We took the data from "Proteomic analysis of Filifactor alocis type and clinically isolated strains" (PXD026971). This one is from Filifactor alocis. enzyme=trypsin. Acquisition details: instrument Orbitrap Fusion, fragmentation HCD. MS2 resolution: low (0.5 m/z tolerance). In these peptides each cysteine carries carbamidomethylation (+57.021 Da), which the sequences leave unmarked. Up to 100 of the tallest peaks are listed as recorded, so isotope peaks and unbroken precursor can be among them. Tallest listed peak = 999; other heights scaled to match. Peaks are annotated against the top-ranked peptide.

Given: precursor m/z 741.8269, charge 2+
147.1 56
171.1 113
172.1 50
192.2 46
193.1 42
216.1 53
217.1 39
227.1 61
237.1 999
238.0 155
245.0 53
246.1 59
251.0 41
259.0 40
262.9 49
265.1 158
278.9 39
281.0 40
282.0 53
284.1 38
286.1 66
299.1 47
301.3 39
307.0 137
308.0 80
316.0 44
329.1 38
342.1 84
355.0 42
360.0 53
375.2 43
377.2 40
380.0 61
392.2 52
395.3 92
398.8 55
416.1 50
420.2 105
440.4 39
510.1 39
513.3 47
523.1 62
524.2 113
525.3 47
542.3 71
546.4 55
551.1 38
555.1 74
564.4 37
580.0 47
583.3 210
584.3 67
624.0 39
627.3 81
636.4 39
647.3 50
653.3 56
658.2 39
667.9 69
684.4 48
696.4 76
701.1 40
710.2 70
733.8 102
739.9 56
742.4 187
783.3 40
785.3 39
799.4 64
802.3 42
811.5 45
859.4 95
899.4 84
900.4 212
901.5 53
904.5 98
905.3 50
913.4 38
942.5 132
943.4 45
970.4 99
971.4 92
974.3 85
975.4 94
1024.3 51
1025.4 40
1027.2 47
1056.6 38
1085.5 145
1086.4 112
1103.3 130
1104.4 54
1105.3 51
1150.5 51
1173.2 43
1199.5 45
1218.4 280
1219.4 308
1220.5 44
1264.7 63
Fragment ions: y1 at 147.1; y2 at 307.0; y3 at 420.2; y4 at 583.3; y5 at 696.4; y6 at 859.4; y7 at 974.3; y8 at 1103.3; y9 at 1218.4; b2 at 265.1; b3 at 380.0; b5 at 624.0; b7 at 900.4; y8-H2O at 1085.5; a2 at 237.1; y4 13C at 584.3; b7 13C at 901.5; y8-H2O 13C at 1086.4; y8 13C at 1104.4
Assignment: TYDEDYLYLCK
How sure: 0.99
Not ruled out: none
Modified residues: only the fixed ones
Calculated monoisotopic mass: 1481.6384 Da
From protein: HAD hydrolase, family IA, variant 1 (HMPREF0389_01129, D6GSP2)
Precursor neutral mass: 1481.639 Da
Stretches of unproven order: T1-Y2